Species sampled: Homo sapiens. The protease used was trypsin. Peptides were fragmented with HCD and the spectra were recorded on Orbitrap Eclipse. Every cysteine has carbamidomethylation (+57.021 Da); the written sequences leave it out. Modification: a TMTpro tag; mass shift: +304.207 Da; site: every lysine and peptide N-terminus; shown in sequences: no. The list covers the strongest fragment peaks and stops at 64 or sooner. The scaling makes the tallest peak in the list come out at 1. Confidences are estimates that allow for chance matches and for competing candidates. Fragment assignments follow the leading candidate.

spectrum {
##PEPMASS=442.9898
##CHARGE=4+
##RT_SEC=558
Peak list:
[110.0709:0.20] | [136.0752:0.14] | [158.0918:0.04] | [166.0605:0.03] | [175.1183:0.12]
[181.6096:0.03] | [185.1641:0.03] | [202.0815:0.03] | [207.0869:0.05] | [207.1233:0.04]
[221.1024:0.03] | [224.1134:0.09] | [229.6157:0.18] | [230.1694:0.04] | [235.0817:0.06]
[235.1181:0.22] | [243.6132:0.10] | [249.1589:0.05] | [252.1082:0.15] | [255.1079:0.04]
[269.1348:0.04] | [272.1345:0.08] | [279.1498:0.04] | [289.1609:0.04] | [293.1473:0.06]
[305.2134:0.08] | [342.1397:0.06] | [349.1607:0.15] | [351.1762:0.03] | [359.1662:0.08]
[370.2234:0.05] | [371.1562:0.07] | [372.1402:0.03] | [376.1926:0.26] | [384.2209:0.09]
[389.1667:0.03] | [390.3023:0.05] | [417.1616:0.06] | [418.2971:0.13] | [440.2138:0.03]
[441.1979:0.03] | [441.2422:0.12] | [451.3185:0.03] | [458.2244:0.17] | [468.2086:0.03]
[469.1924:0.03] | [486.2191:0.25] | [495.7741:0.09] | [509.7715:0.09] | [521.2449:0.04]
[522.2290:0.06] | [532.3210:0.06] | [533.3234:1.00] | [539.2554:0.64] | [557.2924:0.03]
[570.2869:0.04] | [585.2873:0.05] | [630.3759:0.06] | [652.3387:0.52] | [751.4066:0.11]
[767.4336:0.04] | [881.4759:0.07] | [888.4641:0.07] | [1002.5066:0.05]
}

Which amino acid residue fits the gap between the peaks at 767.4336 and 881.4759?
The residue mass of asparagine (N) is 114.0429, which matches the gap of 114.0423.

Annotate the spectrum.
175.1183: y1
289.1609: y2
376.1926: y3
539.2554: y4
652.3387: y5
751.4066: y6
888.4641: y7
1002.5066: y8
570.2869: y9++
418.2971: b1
533.3234: b2
630.3759: b3
767.4336: b4
384.2209: b4++
881.4759: b5
441.2422: b5++
509.7715: b6++
158.0918: y1-NH3
272.1345: y2-NH3
359.1662: y3-NH3
521.2449: y4-H2O
522.2290: y4-NH3
390.3023: a1
202.0815: int SN
207.1233: int PH-CO
224.1134: int HN-CO
235.1181: int PH
252.1082: int HN
349.1607: int PHN
351.1762: int NHV
389.1667: int HNH
486.2191: int PHNH
585.2873: int PHNHV
110.0709: immonium H
136.0752: immonium Y
305.2134: tag ion

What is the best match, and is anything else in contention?
LDPHNHVLYSNR
Probability: 99%

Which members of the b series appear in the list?
b1, b2, b3, b4, b5 and b6.

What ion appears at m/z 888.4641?
The m/z 888.4641 peak is y7, meaning the last 7 residues (HVLYSNR), charge 1+.